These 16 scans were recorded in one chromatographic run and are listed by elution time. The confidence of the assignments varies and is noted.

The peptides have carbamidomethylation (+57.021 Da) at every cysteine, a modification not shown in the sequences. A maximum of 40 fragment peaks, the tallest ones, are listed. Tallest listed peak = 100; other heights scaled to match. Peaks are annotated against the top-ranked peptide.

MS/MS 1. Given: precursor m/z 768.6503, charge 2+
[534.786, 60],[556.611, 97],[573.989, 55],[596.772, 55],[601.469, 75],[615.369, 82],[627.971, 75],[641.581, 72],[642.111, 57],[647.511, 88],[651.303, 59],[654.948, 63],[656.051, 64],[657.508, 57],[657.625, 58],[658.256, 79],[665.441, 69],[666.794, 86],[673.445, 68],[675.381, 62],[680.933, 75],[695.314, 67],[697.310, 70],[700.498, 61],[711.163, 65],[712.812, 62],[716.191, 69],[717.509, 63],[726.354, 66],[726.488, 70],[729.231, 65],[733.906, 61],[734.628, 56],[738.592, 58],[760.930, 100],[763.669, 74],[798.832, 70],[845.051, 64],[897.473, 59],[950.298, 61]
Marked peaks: none
Possible identities: unknown

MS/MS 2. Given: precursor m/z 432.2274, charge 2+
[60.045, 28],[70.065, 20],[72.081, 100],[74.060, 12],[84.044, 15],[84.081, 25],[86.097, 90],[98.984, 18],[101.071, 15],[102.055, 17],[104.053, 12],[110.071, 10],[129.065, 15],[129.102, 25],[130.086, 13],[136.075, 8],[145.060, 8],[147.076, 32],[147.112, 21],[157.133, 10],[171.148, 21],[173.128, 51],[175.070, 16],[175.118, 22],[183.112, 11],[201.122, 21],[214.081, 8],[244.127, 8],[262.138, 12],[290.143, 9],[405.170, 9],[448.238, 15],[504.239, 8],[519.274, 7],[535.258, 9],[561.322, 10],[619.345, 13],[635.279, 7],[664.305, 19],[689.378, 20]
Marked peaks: 60.045 -> a1; 72.081 -> imm. V; 84.081 -> imm. K-17; 86.097 -> imm. L/I; 101.071 -> internal-GA-28; 129.065 -> internal-GA; 129.102 -> y1-18; 130.086 -> y1-17; 145.060 -> internal-SG; 147.076 -> a2; 147.112 -> y1; 173.128 -> internal-LS-28; 175.070 -> b2; 183.112 -> internal-LS-18; 201.122 -> internal-LS; 214.081 -> b3-18; 244.127 -> y2-18; 262.138 -> y2; 448.238 -> y4; 561.322 -> y5; 689.378 -> y7
Possible identities:
* SSGALSVDK - 99%
Cleavages seen: 5 of 8 | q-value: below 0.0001 | Order not fixed by the main ion series: G3-A4, S6-V7

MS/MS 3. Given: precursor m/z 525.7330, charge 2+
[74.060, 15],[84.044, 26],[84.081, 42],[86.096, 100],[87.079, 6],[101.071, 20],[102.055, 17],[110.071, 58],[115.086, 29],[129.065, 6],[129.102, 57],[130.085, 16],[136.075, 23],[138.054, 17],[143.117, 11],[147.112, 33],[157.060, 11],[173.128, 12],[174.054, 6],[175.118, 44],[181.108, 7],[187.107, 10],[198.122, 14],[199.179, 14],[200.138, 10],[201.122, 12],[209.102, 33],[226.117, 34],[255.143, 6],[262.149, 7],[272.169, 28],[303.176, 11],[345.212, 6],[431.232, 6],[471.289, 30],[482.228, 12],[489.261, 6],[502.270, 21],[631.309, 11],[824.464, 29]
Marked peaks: none
Possible identities: unidentified

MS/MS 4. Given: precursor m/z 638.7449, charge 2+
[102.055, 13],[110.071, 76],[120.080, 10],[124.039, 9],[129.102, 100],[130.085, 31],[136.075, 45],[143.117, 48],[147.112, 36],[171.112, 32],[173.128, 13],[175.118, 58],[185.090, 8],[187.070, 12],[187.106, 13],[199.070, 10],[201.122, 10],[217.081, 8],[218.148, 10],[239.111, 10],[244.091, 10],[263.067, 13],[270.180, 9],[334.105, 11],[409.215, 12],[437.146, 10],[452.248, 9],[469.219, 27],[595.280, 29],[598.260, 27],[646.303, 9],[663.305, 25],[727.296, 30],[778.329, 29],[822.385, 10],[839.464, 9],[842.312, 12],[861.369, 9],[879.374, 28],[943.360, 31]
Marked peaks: 102.055 -> imm. E; 120.080 -> imm. F; 175.118 -> y1; 187.070 -> b2; 334.105 -> b3; 469.219 -> y3; 598.260 -> y4; 663.305 -> y5-64; 727.296 -> y5; 778.329 -> y6-64; 879.374 -> y7-64
Possible identities:
* ADM[Oxidation]TDEEFM[Oxidation]R - 99%
Cleavages seen: 6 of 9 | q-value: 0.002 | Order not fixed by the main ion series: A1-D2, T4-D5, F8-M9

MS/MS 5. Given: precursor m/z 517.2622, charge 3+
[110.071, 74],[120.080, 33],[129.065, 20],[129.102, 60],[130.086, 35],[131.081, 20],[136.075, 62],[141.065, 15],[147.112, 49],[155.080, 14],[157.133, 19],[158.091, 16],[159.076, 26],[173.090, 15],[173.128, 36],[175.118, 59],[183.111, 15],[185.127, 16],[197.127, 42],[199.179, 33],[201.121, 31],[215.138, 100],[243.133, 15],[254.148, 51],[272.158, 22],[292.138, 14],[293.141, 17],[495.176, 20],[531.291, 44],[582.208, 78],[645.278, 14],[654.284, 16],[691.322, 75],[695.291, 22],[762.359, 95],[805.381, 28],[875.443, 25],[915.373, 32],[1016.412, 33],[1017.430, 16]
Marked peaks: none
Possible identities: no peptide assigned

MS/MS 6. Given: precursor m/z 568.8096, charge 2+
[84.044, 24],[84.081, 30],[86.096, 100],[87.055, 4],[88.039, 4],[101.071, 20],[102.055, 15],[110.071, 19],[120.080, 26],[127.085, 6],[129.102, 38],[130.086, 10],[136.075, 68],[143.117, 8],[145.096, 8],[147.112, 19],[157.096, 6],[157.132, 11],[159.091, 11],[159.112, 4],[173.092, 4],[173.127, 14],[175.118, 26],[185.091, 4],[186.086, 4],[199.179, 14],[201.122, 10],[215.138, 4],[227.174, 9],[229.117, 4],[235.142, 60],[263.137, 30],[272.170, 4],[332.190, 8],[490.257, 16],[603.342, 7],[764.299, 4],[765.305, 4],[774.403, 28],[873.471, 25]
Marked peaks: none
Possible identities: unassigned

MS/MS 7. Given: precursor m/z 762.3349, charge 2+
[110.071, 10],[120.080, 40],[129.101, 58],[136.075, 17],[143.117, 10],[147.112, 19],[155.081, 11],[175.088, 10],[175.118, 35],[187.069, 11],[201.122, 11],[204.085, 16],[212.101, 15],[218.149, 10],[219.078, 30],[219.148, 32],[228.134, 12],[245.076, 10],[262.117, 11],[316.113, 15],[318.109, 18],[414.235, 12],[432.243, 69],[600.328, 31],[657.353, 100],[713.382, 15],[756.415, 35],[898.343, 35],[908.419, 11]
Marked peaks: none
Possible identities: not identified

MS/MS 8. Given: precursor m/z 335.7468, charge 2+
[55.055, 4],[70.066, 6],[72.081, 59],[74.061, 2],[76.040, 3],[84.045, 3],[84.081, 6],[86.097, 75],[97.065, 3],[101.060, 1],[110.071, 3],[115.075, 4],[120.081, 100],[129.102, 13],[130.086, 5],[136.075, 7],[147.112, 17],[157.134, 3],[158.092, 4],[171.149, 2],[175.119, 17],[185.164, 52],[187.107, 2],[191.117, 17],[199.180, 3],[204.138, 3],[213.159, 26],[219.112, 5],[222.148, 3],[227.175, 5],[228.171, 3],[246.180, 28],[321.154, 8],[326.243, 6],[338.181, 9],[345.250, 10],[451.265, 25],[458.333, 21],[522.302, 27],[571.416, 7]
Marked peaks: none
Possible identities: no peptide assigned

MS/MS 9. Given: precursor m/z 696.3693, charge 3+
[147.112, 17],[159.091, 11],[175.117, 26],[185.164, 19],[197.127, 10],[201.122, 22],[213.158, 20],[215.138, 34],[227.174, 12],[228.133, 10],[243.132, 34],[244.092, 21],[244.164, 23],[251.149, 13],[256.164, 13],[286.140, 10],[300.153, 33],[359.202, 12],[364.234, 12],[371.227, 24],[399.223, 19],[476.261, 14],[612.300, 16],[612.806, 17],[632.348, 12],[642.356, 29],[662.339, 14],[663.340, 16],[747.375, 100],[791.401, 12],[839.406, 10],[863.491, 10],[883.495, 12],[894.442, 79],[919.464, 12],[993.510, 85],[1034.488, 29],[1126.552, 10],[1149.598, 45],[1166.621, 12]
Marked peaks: 159.091 -> imm. W; 175.117 -> y1; 185.164 -> a2; 213.158 -> b2; 642.356 -> y5; 663.340 -> y16(3+); 883.495 -> y7; 1149.598 -> y9-17; 1166.621 -> y9
Possible identities:
* VLAQPHQM[Oxidation]PWQLPLEQR - 60%
* anything else - 40%

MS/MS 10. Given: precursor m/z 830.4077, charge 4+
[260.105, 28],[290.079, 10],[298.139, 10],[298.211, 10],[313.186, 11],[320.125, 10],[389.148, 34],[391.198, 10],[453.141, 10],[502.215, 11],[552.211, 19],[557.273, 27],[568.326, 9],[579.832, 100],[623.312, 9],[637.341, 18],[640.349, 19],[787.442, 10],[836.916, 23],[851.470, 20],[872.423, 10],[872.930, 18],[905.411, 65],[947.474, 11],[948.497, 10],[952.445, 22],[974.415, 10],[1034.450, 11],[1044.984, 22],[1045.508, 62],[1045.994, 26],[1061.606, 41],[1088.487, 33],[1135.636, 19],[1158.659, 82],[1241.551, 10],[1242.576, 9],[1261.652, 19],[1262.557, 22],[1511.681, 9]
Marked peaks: 260.105 -> b2; 389.148 -> b3; 453.141 -> internal-CEY; 552.211 -> b4; 579.832 -> y10(2+); 637.341 -> y5; 851.470 -> y7; 1061.606 -> y9; 1158.659 -> y10
Possible identities:
* VCEYVGTLEHTHFSDGISQPPLTIHQPQK - 90%
Cleavages seen: 7 of 28 | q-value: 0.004 | Order not fixed by the main ion series: V1-C2, V5-Q19, P21-L22, T23-I24, H25-K29

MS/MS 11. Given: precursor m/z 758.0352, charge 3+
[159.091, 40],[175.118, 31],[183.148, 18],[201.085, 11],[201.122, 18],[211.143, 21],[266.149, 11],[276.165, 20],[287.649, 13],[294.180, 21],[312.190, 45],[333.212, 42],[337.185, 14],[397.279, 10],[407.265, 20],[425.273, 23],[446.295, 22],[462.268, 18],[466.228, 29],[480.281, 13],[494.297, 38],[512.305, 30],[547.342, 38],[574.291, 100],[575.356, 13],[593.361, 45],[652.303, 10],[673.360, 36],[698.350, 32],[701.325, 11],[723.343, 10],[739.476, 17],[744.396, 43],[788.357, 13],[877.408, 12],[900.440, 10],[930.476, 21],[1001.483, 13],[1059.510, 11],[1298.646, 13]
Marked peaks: 159.091 -> imm. W; 175.118 -> y1; 201.085 -> internal-AE; 266.149 -> internal-APP; 287.649 -> y5(2+); 337.185 -> y6(2+); 466.228 -> internal-PPAAE; 574.291 -> y5; 652.303 -> internal-PPAAEW; 673.360 -> y6; 698.350 -> y13(2+); 701.325 -> b7-18; 744.396 -> y7; 788.357 -> b8-18; 877.408 -> b9; 930.476 -> y8; 1059.510 -> y9; 1298.646 -> y12
Possible identities:
* AQSFDVASAPPAAEWAVPQSSR - 90%
Cleavages seen: 8 of 21 | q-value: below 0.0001 | Order not fixed by the main ion series: A1-A9, P11-A13, P18-S21

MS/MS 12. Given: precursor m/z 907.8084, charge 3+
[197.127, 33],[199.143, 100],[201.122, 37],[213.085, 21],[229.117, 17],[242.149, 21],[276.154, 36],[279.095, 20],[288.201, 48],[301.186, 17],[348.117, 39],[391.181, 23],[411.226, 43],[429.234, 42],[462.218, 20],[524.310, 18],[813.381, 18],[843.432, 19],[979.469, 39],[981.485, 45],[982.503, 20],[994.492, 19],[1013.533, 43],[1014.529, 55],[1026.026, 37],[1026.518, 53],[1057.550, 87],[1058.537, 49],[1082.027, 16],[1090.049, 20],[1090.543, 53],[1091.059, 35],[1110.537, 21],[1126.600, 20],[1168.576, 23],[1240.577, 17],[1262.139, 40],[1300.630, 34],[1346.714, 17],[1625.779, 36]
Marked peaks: none
Possible identities: unidentified

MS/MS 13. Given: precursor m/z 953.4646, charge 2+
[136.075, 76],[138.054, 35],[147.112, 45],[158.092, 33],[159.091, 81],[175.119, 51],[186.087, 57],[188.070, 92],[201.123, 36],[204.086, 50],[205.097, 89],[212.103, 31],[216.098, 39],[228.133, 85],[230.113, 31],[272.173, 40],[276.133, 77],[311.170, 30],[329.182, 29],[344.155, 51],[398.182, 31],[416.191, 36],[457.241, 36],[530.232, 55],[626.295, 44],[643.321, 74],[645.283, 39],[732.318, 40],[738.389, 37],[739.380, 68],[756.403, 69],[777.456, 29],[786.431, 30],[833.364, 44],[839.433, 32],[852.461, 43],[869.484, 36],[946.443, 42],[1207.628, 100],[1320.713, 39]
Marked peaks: none
Possible identities: unknown

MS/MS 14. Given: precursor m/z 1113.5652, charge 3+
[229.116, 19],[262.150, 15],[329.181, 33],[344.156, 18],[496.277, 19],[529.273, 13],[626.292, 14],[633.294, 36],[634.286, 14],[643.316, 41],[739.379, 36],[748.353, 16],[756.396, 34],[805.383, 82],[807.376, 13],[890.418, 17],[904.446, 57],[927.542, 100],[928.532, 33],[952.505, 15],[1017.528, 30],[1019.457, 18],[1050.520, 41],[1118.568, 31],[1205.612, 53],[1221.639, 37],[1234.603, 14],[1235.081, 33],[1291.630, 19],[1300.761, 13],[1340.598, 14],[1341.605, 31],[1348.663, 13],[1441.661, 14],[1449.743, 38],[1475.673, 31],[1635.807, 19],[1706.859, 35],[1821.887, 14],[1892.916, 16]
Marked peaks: none
Possible identities: no confident match

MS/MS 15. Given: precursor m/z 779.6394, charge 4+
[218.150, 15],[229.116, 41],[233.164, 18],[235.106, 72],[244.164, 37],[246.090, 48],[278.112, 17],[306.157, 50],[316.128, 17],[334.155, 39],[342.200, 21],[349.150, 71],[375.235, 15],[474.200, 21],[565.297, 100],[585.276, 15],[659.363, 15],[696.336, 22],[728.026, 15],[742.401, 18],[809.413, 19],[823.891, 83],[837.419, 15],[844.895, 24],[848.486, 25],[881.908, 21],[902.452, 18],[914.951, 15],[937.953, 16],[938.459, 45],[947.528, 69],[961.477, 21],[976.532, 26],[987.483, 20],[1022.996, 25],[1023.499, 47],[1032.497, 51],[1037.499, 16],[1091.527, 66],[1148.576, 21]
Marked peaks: 218.150 -> y2; 229.116 -> internal-LD; 235.106 -> b2; 246.090 -> internal-NM; 278.112 -> internal-YN; 342.200 -> internal-LDI; 349.150 -> b3; 474.200 -> internal-NMLD; 565.297 -> y5; 696.336 -> y6; 728.026 -> y18(3+); 809.413 -> y7; 823.891 -> y13(2+); 937.953 -> y15(2+); 938.459 -> y8; 987.483 -> y16(2+); 1022.996 -> y17(2+); 1023.499 -> y17(2+) 13C; 1091.527 -> y18(2+)
Possible identities:
* AYNMLDIIHAVIDEREFFEIMPSYAK - 90%
Cleavages seen: 12 of 25 | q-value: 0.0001 | Order not fixed by the main ion series: A1-Y2, M4-I8, I12-D13, E14-F18, P22-Y24, A25-K26

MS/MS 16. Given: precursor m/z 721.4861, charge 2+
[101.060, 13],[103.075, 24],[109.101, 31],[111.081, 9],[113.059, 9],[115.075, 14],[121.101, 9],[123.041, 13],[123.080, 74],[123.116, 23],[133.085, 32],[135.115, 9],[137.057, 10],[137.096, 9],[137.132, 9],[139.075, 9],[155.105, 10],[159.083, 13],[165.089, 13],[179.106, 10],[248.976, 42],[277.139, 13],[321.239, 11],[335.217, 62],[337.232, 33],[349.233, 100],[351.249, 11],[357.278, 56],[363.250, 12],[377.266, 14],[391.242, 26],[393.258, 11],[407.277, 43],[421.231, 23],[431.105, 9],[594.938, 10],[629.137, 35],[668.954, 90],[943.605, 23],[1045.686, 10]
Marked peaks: none
Possible identities: unassigned

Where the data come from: The biological source of the sample is Mus musculus. Sample details: treatment: proximity labeling with Lamp1 bait. The digestion used trypsin. Instrument: Q Exactive, HCD.